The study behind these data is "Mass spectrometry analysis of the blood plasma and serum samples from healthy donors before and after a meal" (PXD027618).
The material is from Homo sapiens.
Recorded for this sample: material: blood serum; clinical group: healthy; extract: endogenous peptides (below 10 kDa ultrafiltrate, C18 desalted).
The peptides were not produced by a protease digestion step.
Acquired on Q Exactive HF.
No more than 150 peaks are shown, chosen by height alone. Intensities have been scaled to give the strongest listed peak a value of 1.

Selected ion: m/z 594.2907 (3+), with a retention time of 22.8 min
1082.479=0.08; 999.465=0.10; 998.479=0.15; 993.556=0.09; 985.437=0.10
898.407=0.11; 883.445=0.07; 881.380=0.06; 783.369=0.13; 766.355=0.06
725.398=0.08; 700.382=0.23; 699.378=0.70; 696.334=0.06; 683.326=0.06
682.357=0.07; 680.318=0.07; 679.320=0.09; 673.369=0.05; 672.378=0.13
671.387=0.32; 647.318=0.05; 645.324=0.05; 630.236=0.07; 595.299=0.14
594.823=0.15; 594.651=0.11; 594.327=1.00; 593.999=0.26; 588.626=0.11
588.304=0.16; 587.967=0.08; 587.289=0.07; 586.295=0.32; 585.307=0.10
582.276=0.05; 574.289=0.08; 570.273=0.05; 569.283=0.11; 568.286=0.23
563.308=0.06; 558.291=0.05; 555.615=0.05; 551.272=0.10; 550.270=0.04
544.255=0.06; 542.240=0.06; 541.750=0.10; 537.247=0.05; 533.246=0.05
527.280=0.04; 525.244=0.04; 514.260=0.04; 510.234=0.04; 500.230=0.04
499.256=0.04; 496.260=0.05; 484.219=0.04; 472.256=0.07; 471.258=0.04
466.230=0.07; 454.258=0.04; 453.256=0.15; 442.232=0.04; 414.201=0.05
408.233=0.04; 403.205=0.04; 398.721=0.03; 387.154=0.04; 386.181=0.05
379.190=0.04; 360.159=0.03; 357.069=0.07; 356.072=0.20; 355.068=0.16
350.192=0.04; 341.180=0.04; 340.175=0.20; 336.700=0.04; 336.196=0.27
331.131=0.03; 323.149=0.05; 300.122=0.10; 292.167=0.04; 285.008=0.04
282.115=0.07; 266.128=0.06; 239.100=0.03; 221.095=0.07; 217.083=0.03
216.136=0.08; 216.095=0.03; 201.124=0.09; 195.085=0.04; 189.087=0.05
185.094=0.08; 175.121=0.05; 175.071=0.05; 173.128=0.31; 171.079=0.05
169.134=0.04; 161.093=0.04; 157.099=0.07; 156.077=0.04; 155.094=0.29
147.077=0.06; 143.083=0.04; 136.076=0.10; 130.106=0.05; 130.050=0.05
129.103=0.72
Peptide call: SLDRNLPSDSQDLGQH-(amid) (confidence 0.99)
Mods: amidation on the C-terminus
Chemical formula: C72H117N25O28
Calculated monoisotopic mass: 1779.8500 Da
Precursor error: +0.2 ppm
Bond coverage: 12 of 15
Protein: Serglycin (SRGN, P10124)
Taxon: Homo sapiens
Observed mass: 1779.850 Da
Stretches of unproven order: S1-L2, D3-R4, G14-Q15
Assigned peaks:
ion	m/z
y1	155.094
internal PS-28	157.099
a2	173.128
internal PS	185.094
b2	201.124
internal SQ	216.095
y2-17	266.128
internal PSD	300.122
y3-17	323.149
internal DSQ	331.131
y3	340.175
y3+i	341.180
b6^2	350.192
internal DRN	386.181
internal PSDS	387.154
b7^2	398.721
internal QDLG	414.201
b8^2	442.232
y4	453.256
y4+i	454.258
b4	472.256
y9-18^2	484.219
internal LDRN	499.256
y10-17^2	533.246
y10^2	541.750
y5-18	550.270
y5-17	551.272
y5	568.286
y5+i	569.283
b5	586.295
b5+i	587.289
p-18^3	588.304
p-17^3	588.626
internal PSDSQD	630.236
a6	671.387
y6-17	679.320
y6-17+i	680.318
b6-17	682.357
y6	696.334
b6	699.378
b6+i	700.382
y7-17	766.355
y7	783.369
y8-17	881.380
b8	883.445
y8	898.407
y9	985.437
b9	998.479
b9+i	999.465
y10	1082.479